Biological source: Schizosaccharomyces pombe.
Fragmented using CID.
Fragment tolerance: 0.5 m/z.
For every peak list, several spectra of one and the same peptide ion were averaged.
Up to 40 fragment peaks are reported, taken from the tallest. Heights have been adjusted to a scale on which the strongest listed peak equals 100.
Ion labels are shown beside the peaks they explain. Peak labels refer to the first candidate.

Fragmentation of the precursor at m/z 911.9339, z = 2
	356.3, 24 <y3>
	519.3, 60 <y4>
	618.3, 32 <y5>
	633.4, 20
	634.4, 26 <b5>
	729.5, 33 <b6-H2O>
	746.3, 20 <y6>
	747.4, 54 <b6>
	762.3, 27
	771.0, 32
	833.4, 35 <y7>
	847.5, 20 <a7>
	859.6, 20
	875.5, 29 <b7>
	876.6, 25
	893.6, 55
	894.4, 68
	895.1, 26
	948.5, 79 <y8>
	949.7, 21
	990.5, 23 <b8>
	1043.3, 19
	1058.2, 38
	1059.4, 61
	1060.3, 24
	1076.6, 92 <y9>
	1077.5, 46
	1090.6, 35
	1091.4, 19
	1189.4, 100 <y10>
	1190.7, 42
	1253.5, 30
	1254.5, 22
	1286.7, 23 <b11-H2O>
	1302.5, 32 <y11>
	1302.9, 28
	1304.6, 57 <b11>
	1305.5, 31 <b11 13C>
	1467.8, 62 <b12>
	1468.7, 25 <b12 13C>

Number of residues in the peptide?
The peptide has 15 residues.

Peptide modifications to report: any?
No modification to report.

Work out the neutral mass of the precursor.
Mass (neutral) 1821.853 Da, computed as (m/z − 1.00728) × 2.

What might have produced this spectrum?
  YTQQLIQDSQVYAEH: near certain, 99%

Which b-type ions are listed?
b5, b6, b7, b8, b11 and b12.

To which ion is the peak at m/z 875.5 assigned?
m/z 875.5 is labelled b7, which refers to the first 7 residues (YTQQLIQ), charge 1+.